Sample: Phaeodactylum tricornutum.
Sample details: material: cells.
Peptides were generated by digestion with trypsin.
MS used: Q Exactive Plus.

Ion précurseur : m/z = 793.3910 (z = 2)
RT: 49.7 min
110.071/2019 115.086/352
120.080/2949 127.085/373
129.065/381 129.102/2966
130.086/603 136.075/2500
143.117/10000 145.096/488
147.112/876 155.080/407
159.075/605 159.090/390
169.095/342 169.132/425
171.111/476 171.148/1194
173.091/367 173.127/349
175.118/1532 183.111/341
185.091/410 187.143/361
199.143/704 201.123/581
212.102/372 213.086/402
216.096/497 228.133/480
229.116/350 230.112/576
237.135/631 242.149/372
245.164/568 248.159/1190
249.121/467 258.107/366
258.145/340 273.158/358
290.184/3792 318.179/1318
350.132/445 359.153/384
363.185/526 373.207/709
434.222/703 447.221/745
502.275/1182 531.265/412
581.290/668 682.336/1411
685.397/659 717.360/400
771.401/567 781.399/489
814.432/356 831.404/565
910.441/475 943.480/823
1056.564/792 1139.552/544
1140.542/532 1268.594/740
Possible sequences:
1) (cam)-IFETQEVTFADTK 90%
Modifications: carbamidomethylation on the N-terminus
Formula: C71H108N16O25
Precursor mass error: +0.2 ppm
Intensity explained: 59%
Bond coverage: 11 of 12
Precursor neutral mass: 1584.767 Da
Annotated peaks: 143.117: a1, 290.184: a2, 129.102: y1-18, 120.080: imm. F, 682.336: y6, 318.179: b2, 248.159: y2, 147.112: y1, 447.221: b3, 1268.594: y11, 434.222: y4, 581.290: y5, 130.086: y1-17, 201.123: internal VT, 230.112: internal TQ, 1139.552: y10, 363.185: y3, 781.399: y7, 171.111: b1, 910.441: y8, 249.121: internal TF, 359.153: internal ETQ, 212.102: internal TQ-18, 258.107: internal QE, 229.116: internal EV, 173.127: internal VT-28, 183.111: internal VT-18